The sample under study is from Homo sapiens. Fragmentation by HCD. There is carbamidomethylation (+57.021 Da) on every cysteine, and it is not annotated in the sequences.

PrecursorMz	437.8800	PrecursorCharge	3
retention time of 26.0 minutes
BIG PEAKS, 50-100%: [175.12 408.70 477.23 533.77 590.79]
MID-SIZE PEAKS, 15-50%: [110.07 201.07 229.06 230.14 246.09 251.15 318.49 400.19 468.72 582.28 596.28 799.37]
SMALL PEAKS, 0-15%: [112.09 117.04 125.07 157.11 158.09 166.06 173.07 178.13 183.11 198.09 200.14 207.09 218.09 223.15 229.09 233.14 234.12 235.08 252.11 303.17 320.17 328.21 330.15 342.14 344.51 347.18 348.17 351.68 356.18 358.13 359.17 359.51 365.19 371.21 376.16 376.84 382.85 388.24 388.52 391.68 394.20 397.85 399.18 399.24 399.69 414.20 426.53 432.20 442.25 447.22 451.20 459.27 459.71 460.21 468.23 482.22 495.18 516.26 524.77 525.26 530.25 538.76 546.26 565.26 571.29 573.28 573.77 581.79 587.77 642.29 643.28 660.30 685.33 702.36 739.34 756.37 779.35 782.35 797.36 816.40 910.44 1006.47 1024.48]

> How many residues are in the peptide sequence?
A total of 11 residues.

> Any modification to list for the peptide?
No, none to report.

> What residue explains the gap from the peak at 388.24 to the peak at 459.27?
The distance between the peaks is 71.03, which fits the residue mass of alanine (A), 71.04.

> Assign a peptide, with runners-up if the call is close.
MNLHNNEAGRR, very high

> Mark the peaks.
m/z 477.23: y8(2+)
m/z 408.70: y7(2+)
m/z 533.77: y9(2+)
m/z 590.79: y10(2+)
m/z 175.12: y1
m/z 246.09: b2
m/z 110.07: imm. H
m/z 230.14: y4(2+)
m/z 468.72: y8-NH3(2+)
m/z 318.49: y8(3+)
m/z 582.28: y10-NH3(2+)
m/z 251.15: int. LH
m/z 229.06: b2-NH3
m/z 400.19: y7-NH3(2+)
m/z 799.37: y7-NH3
m/z 252.11: int. HN
m/z 459.27: y4
m/z 442.25: y4-NH3
m/z 371.21: y3-NH3
m/z 468.23: y8-H2O(2+)
m/z 525.26: y9-NH3(2+)
m/z 432.20: precursor-NH3(3+)
m/z 351.68: y6(2+)
m/z 356.18: y9(3+)
m/z 685.33: y6-NH3
m/z 112.09: imm. R-NH3
m/z 365.19: int. NLH
m/z 388.24: y3
m/z 223.15: int. LH-CO
m/z 157.11: y1-H2O
m/z 571.29: y5-NH3
m/z 816.40: y7
m/z 394.20: y10(3+)
m/z 524.77: y9-H2O(2+)
m/z 342.14: b3-NH3
m/z 158.09: y1-NH3
m/z 229.09: int. NN
m/z 218.09: a2
m/z 581.79: y10-H2O(2+)
m/z 702.36: y6
m/z 359.17: b3
m/z 358.13: int. NNE